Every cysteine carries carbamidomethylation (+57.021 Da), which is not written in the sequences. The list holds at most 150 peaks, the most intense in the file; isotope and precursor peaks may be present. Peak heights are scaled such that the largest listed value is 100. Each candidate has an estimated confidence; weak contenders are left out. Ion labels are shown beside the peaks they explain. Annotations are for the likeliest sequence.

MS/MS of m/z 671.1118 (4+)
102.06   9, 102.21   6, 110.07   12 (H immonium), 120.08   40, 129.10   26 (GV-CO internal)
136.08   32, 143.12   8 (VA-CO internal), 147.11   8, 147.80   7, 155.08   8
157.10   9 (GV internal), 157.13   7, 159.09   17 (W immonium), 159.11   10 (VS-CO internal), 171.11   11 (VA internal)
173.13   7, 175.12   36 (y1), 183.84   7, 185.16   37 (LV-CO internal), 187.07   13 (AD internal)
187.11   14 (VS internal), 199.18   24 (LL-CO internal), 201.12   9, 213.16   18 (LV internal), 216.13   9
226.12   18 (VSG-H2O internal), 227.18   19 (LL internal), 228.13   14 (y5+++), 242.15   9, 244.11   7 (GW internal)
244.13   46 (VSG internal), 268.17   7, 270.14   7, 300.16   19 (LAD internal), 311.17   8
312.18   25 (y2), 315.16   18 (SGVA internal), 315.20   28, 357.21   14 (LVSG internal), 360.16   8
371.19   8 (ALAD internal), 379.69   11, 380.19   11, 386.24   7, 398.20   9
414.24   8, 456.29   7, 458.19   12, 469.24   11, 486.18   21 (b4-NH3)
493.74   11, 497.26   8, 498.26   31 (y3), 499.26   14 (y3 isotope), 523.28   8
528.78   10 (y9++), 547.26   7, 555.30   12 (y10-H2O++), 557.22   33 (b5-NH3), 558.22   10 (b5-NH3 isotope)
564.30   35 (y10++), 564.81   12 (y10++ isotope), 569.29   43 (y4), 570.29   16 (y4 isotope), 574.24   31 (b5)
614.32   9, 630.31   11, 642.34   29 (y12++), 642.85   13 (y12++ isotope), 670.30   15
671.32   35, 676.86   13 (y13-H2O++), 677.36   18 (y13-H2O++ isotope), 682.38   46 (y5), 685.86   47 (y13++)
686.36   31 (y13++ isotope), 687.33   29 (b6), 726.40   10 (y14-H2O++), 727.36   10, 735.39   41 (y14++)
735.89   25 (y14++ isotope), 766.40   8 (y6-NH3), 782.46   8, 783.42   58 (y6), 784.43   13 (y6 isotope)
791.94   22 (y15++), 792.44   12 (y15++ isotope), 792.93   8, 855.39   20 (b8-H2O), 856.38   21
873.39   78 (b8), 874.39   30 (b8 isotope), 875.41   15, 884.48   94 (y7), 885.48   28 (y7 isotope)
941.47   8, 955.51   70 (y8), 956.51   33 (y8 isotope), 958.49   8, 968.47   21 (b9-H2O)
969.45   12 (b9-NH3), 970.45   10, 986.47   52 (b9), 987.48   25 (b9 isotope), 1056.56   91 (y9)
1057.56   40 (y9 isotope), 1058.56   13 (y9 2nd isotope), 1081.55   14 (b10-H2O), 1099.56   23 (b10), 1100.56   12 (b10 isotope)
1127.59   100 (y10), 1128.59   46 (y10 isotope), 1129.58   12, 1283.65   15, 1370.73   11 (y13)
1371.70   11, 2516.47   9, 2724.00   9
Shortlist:
1. QMGWALADLLLVSGVATATTLAWHR (prob. 99%)
Modifications: none
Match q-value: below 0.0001
Species: Mus musculus
Measured neutral mass: 2680.418 Da
Residues whose order the peaks leave open: Q1-A5, A7-D8, G14-V15

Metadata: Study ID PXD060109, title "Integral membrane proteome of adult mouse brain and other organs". The biological material was derived from Mus musculus. Sample conditions: genotype: wild type; material: bladder; extract: integral membrane fraction (carbonate-extracted); time: adult. Proteins were subjected to digestion with trypsin.